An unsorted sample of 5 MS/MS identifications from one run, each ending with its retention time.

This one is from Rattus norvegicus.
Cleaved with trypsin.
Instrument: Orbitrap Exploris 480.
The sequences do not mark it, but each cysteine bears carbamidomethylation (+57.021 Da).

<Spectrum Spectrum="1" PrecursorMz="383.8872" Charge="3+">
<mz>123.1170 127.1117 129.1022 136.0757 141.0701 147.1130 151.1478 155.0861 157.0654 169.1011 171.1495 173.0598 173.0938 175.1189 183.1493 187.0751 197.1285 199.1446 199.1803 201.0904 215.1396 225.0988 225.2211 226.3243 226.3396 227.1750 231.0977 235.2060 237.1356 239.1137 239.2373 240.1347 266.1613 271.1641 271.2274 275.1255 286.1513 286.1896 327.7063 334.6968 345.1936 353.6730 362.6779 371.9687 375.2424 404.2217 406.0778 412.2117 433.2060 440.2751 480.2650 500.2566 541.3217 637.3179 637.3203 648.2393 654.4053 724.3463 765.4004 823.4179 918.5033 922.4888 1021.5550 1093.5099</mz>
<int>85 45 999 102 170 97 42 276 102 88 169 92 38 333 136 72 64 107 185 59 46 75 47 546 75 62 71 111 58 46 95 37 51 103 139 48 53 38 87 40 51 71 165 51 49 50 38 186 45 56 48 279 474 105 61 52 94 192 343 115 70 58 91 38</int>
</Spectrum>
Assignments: y1 (175.1189); y6-H2O²⁺ (353.6730); y6²⁺ (362.6779); y7²⁺ (412.2117); y4 (500.2566); y5 (637.3179); y6 (724.3463); y7 (823.4179); y8 (922.4888); y9 (1021.5550)
Candidate: KVVVSHSTHR
Chance of being right: 0.99
Elution time: 5.5 minutes

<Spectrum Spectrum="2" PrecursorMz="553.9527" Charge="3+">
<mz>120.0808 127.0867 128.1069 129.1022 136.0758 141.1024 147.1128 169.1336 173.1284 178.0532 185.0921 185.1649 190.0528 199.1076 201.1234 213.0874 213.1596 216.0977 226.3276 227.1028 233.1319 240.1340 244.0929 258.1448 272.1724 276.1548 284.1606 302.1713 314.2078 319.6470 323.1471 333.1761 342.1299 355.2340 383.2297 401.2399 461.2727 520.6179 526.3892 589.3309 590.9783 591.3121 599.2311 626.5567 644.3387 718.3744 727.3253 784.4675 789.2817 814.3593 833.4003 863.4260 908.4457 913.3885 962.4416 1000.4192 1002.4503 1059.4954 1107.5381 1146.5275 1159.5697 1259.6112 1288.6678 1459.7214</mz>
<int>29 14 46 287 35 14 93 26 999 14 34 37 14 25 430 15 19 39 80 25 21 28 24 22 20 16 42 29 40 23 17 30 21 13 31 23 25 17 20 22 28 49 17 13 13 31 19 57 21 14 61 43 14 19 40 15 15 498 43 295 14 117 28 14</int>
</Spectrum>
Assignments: y1-H2O (129.1022); y1 (147.1128); a2 (173.1284); internal SP (185.0921); internal VI-CO (185.1649); internal PE-CO (199.1076); b2 (201.1234); internal VI (213.1596); internal PE (227.1028); y2-H2O (258.1448); y2 (276.1548); b3-H2O (284.1606); b3 (302.1713); internal TVI (314.2078); y3 (333.1761); internal PED (342.1299); b4-H2O (383.2297); b4 (401.2399); y4 (461.2727); y5 (589.3309); internal PEDEQ (599.2311); y6 (718.3744); internal PEDEQK (727.3253); y7 (833.4003); y8 (962.4416); y9 (1059.4954); y10 (1146.5275); y11 (1259.6112); y13 (1459.7214)
Candidate: TVTVISPEDEQKGEK
Chance of being right: 0.99
Elution time: 32.7 minutes

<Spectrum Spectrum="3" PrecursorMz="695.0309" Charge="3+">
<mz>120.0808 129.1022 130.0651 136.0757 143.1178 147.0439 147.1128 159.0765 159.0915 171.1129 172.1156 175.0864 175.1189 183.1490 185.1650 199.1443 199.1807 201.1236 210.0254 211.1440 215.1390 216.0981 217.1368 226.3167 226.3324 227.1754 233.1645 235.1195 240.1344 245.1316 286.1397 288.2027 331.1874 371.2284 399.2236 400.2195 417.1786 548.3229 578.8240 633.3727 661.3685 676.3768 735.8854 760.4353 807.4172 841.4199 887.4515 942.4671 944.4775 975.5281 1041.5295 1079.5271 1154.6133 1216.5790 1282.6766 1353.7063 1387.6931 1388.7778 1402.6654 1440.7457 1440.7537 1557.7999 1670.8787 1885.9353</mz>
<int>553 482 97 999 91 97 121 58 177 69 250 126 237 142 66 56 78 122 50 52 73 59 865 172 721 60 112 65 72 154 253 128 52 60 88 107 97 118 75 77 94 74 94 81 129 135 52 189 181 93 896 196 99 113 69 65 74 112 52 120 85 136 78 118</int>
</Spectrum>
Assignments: immonium Y (136.0757); y1 (175.1189); a2 (217.1368); b2 (245.1316); internal IGD (286.1397); y2 (288.2027); internal IGDI (399.2236); internal LSAQ (400.2195); b4 (417.1786); y4 (548.3229); y5 (676.3768); y6 (807.4172); y7 (944.4775); y8 (1041.5295); y9 (1154.6133); y10 (1282.6766); y11 (1353.7063); y12 (1440.7457)
Candidate: MIGDILSAQLPHMQPYIR
Chance of being right: 0.99
Looks chimeric with: YPIEHGIITNWDDM[+15.9949]EKIWHHTFYNELR/5 at m/z 695.53, with y6 (841.4199); y7 (942.4671); y8 (1079.5271); y9 (1216.5790); y10 (1402.6654)
Elution time: 84.1 minutes

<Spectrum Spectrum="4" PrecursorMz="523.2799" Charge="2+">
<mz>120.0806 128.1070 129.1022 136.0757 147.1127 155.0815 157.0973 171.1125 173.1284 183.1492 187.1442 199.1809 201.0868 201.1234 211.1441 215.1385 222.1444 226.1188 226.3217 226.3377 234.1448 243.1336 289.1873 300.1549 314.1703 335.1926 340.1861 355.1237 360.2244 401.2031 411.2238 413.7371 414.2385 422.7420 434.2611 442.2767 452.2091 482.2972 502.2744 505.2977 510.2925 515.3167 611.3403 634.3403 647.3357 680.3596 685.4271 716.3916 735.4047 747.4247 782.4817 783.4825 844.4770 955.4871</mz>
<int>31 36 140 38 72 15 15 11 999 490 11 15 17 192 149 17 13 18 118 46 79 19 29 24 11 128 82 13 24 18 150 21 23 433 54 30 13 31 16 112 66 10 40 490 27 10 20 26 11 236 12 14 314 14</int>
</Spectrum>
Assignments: y1-H2O (129.1022); y1 (147.1127); a2 (173.1284); b2 (201.1234); y3 (289.1873); y4 (360.2244); y7 (716.3916)
Candidate: SLEENLAAAK
Chance of being right: 0.99
Elution time: 39.1 minutes

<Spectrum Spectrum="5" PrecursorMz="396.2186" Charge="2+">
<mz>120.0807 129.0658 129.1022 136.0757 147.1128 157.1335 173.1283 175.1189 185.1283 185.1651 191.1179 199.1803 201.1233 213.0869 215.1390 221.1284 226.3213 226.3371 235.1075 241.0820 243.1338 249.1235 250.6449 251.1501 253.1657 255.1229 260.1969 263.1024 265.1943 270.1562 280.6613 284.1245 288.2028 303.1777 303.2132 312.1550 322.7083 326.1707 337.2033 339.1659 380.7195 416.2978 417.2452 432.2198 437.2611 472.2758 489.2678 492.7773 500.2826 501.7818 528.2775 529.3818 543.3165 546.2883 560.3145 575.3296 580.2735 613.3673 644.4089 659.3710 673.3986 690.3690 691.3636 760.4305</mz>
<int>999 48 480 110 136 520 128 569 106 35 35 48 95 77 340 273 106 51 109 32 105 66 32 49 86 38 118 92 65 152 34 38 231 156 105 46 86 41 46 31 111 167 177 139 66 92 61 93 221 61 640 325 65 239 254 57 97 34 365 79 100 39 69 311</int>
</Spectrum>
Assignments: immonium F (120.0807); y1-H2O (129.1022); y1 (147.1128); a2 (221.1284); b2 (249.1235); y2 (260.1969); y4 (472.2758); y5 (543.3165)
Candidate: TFAPDLK
Chance of being right: 0.95
Looks chimeric with: AIELSLKEQR/3 at m/z 396.23, with y1 (175.1189); b2 (185.1283); y2 (303.1777); y3 (432.2198); y4 (560.3145); y5 (673.3986); y6 (760.4305)
Elution time: 38.4 minutes